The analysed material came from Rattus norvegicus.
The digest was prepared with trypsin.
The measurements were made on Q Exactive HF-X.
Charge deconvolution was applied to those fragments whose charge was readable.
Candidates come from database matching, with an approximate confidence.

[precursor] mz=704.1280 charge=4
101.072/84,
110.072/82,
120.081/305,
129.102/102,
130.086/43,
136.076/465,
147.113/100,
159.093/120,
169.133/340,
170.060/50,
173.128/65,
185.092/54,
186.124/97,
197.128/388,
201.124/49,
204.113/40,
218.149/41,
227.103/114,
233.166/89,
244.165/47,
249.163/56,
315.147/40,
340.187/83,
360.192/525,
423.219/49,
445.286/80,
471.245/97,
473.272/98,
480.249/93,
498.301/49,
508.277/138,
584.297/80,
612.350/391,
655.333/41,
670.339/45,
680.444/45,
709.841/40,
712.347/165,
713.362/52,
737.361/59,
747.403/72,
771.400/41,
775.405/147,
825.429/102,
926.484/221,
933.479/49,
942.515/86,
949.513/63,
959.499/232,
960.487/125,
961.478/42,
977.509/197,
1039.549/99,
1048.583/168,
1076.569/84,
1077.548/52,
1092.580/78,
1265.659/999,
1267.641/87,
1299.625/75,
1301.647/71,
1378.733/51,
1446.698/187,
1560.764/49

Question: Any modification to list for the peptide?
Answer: No, there is none to report.

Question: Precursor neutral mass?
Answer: 2812.483 Da, calculated as (m/z − 1.00728) × 4.

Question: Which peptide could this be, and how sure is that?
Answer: REVLNYTTVPVYLPEITIGAHQGSR, high, 99%

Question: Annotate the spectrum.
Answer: [(101.072, "Q immonium"), (110.072, "H immonium"), (136.076, "Y immonium"), (169.133, "internal-VP-CO"), (173.128, "internal-TV-CO"), (197.128, "internal-VP"), (201.124, "internal-TV"), (227.103, "internal-PE"), (340.187, "internal-LPE"), (360.192, "internal-PVY"), (473.272, "internal-PVYL"), (480.249, "b(8)-H2O^2+"), (498.301, "b(4)"), (584.297, "y(5)"), (612.350, "b(5)"), (655.333, "y(6)"), (712.347, "y(7)"), (771.400, "y(14)^2+"), (775.405, "b(6)"), (825.429, "y(8)"), (926.484, "y(9)"), (949.513, "a(8)"), (959.499, "b(8)-H2O"), (960.487, "b(8)-NH3"), (977.509, "b(8)"), (1039.549, "y(10)"), (1048.583, "a(9)"), (1076.569, "b(9)"), (1092.580, "y(20)-H2O^2+"), (1265.659, "y(12)"), (1378.733, "y(13)")]

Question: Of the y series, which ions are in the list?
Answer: y5, y6, y7, y8, y9, y10, y12, y13 and y14.